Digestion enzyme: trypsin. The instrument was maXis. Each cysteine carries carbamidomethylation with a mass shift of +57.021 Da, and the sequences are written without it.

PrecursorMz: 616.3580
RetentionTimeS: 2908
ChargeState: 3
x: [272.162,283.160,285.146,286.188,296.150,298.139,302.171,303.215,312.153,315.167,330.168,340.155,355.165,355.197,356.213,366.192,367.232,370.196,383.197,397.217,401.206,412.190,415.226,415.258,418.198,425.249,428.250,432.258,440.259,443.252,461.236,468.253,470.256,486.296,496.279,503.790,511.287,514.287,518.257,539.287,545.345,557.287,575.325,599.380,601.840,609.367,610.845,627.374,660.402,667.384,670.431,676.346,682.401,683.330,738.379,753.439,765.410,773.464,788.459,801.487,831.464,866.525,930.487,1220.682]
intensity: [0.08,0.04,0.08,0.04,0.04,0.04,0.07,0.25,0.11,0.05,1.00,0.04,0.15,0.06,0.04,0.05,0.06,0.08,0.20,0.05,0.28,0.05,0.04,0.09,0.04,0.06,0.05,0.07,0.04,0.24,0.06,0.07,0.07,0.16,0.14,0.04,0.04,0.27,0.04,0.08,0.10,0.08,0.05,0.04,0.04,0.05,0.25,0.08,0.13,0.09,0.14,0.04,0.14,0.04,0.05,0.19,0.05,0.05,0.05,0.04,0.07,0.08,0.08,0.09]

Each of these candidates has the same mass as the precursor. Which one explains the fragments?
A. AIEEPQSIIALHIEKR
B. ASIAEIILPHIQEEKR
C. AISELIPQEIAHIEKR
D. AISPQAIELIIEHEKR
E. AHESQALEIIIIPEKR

C. b and y ions with a match: 5 for A, 6 for B, 13 for C, 4 for D and 2 for E.

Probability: 0.99
Identified fragments:
272.162 → b3
286.188 → y2-NH3
303.215 → y2
330.168 → int. ISE
355.165 → int. PQE
383.197 → b4-H2O
401.206 → b4
415.226 → y3-NH3
425.249 → y7-NH3++
432.258 → y3
443.252 → int. ISEL
486.296 → a5
496.279 → b5-H2O
514.287 → b5
539.287 → int. PQEIA
545.345 → y4
599.380 → a6
601.840 → y10-H2O++
609.367 → b6-H2O
610.845 → y10++
627.374 → b6
667.384 → y11++
676.346 → int. PQEIAH
682.401 → y5
753.439 → y6
866.525 → y7
1220.682 → y10